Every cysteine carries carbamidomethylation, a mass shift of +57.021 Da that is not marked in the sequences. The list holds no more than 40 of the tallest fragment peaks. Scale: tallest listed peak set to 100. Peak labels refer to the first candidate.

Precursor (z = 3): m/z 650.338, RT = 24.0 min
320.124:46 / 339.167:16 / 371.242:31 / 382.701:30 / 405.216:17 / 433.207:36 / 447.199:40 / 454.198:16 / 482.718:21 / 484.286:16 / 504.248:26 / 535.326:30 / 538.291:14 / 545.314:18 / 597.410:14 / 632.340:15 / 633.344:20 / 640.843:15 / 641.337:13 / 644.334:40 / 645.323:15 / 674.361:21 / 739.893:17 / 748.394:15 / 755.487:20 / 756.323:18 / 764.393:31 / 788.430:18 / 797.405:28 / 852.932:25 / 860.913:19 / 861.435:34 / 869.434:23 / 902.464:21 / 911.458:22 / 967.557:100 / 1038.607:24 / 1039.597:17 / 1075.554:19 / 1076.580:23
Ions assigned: b3-NH3 339.167, y3 371.242, b8-H2O^2 447.199, b4-NH3 454.198, b9-H2O^2 482.718, y9^2 484.286, y5 597.410, precursor-H2O^3 644.334, y13^2 674.361, y14^2 739.893, y7 755.487, b7-H2O 756.323, y15^2 797.405, y16-NH3^2 852.932, y16^2 861.435, y17-NH3^2 902.464, y9 967.557, y10 1038.607
Candidates: {"QVQDMTAHAPDGTLLPVR": "99%"}
Modified residues: none
Theoretical neutral mass: 1947.9836 Da
Explained intensity: 51%
Bonds covered: 9 of 17
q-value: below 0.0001
Protein: Peptidase, M61 (Glycyl aminopeptidase) family (MXAN_2577, Q1D977)
Neutral mass: 1947.992 Da
Residues whose order the peaks leave open: Q1-V2, T6-H8, P10-D11, G12-T13, P16-R18

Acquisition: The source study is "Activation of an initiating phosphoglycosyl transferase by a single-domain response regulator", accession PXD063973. Biological source: Myxococcus xanthus DK 1622. Sample details: strain: DK1622 background; material: cells. enzyme=trypsin. Instrument and fragmentation method: Orbitrap Exploris 480, HCD.